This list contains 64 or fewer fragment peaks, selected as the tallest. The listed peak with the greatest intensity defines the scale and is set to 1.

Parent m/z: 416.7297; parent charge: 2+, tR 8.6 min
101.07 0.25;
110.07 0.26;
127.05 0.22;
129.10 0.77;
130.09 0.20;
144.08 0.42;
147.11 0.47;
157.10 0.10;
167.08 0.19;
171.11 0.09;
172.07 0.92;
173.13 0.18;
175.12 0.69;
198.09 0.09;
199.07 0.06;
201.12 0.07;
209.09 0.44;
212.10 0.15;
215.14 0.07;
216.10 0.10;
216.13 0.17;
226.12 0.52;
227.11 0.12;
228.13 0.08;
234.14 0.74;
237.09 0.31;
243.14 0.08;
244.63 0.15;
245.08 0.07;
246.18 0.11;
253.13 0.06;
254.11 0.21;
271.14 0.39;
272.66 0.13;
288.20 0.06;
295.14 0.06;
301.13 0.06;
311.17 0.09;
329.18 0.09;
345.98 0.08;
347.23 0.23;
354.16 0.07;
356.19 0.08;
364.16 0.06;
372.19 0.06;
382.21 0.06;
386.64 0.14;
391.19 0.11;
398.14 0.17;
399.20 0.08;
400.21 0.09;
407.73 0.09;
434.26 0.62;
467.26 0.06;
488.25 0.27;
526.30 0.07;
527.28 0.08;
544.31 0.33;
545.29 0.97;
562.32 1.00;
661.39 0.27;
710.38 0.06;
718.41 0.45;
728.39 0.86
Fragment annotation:
101.07	immonium Q
129.10	y1-H2O
130.09	y1-NH3
144.08	a2
147.11	y1
157.10	internal-GV
172.07	b2
173.13	internal-SL-CO
198.09	internal-QS-H2O
201.12	internal-SL
216.10	internal-QS
216.13	y2-H2O
228.13	internal-VQ
234.14	y2
253.13	b3-H2O
254.11	b3-NH3
271.14	b3
272.66	y5-H2O++
311.17	internal-QSL-H2O
329.18	internal-QSL
347.23	y3
372.19	internal-GVQS
399.20	b4
407.73	prec-H2O++
434.26	y4
544.31	y5-H2O
545.29	y5-NH3
562.32	y5
661.39	y6
718.41	y7
Peptide: NGVQSLSK
Reliability: very high, 99%
Molecular formula: C34H61N11O13
Calculated mass: 831.4450 Da
Mass error: -0.2 ppm
Intensity explained: 62%
Bonds covered: 7 of 7
Observed mass: 831.445 Da
Order taken from the database: none

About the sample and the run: For digestion, trypsin was used. The experiment used Orbitrap Exploris 480 as its mass spectrometer.